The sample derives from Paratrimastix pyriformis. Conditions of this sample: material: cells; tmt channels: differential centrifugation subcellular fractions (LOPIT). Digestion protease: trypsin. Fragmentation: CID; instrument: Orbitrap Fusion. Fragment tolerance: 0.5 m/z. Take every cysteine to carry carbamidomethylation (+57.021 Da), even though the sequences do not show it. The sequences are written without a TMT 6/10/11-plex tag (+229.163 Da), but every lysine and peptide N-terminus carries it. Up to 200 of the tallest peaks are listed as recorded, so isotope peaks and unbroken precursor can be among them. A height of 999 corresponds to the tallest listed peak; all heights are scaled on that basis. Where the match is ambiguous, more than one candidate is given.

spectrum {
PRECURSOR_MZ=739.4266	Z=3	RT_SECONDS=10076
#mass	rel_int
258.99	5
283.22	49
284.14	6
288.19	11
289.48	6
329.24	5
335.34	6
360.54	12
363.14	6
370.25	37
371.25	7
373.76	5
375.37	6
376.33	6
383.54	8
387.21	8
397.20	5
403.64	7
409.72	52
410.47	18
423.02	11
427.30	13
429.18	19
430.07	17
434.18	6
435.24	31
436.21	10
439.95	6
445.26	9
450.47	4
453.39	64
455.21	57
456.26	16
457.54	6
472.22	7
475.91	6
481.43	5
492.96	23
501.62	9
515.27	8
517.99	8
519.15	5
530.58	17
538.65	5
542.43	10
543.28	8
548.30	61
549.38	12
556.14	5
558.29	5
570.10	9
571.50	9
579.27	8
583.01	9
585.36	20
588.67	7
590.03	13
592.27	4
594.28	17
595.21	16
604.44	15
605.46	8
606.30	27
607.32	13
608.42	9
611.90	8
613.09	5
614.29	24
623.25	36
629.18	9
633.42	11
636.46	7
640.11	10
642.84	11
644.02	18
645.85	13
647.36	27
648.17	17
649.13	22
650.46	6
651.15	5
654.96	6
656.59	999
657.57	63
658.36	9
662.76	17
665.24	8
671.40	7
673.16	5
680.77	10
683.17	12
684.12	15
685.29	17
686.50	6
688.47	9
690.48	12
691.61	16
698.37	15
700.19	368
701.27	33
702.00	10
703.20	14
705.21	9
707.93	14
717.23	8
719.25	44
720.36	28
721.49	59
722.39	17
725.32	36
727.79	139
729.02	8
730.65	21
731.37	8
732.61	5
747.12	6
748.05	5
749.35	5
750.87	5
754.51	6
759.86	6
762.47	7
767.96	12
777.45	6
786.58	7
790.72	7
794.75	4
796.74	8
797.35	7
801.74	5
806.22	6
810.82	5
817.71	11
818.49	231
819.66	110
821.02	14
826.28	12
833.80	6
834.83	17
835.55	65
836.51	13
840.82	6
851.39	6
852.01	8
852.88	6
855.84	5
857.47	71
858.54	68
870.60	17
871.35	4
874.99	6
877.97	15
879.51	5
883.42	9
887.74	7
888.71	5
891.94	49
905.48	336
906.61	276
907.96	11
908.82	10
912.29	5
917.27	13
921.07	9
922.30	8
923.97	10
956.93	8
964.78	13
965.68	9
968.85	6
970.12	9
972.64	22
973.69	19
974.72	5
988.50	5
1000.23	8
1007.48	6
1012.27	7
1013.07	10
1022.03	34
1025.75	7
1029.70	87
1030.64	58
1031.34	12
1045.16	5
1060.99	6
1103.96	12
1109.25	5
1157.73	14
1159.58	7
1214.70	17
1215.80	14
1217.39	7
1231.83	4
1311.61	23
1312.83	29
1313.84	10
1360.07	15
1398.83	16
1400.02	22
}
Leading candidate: TFQLVSPGQGDPLVLFLR [secure, 99%]
Modifications: only the fixed ones | Molecular formula: C101[13C]4H167N24[15N]O27 | Theoretical neutral mass: 2215.2568 Da | Cleavages seen: 10 of 17 | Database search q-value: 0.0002 | Protein: Uncharacterized protein (PAPYR_113, A0ABQ8V1E3) | Protein positions: 97-114 | Taxon: Paratrimastix pyriformis | Neutral mass: 2215.258 Da | Order not shown by the fragments: T1-Q3, P7-Q9, P12-L13, F16-R18
Fragment annotation:
  435.24 y3
  548.30 y4
  647.36 y5
  857.47 y7
  972.64 y8
  1029.70 y9
  1311.61 y12
  656.59 y12^2+
  700.19 y13^2+
  606.30 b3
  719.25 b4
  818.49 b5
  905.48 b6
  436.21 y3 M+1
  549.38 y4 M+1
  607.32 b3 M+1
  819.66 b5 M+1
  1030.64 y9 M+1